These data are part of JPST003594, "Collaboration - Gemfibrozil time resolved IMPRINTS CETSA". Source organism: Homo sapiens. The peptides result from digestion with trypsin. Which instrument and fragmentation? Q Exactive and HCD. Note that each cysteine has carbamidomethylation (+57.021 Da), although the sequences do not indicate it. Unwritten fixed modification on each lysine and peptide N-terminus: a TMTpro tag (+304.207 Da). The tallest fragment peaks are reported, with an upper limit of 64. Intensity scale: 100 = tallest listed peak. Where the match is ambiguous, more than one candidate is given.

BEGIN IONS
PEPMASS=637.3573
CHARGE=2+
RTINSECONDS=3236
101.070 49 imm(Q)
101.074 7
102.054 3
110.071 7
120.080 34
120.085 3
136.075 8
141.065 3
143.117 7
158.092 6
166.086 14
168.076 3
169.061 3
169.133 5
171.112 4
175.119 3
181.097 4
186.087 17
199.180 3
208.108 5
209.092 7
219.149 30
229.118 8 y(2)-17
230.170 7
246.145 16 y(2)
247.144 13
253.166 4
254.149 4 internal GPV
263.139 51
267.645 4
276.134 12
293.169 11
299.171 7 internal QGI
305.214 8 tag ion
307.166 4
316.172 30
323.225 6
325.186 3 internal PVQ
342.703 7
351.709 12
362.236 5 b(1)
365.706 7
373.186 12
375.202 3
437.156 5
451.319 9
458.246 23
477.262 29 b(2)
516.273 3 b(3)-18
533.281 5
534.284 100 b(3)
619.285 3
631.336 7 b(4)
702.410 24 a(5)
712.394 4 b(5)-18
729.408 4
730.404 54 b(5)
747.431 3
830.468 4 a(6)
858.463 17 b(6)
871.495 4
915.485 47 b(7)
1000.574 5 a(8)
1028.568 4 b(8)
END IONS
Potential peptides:
  GDGPVQGIIN: 99%
Modified residues: only the fixed ones | Error: +0.2 ppm | Share of listed intensity explained: 49% | Bonds covered: 8 of 9 | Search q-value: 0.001 | Protein's organism: Homo sapiens | Termini: one end was not made by the enzyme